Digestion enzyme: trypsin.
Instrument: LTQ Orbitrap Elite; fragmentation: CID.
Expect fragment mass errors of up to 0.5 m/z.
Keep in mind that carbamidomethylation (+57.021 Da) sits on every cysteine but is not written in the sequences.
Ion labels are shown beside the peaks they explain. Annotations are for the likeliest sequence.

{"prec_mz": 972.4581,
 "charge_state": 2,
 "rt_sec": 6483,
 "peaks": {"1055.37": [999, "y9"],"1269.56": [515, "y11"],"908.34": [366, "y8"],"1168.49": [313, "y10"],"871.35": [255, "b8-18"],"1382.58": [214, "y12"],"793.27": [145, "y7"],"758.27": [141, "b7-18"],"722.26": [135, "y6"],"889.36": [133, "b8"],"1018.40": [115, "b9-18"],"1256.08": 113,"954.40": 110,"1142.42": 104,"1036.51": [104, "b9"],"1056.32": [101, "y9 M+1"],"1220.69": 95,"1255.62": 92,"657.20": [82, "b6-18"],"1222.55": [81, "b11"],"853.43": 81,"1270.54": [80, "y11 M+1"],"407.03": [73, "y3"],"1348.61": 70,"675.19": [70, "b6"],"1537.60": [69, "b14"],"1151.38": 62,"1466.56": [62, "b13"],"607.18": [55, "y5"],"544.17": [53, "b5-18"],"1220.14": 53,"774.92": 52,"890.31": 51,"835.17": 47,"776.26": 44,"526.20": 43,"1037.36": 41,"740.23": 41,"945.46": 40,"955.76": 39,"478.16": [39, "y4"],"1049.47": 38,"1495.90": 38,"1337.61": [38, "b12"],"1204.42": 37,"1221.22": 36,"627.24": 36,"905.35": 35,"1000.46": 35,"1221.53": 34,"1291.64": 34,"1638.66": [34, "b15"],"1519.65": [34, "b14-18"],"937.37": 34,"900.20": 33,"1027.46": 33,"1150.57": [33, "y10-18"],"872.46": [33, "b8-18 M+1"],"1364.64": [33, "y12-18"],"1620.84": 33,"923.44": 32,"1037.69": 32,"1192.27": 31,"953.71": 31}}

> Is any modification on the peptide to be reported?
No, none to report.

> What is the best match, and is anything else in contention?
MTTDLLTLFDADEATMR, confident

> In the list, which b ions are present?
b6, b8, b9, b11, b12, b13, b14 and b15.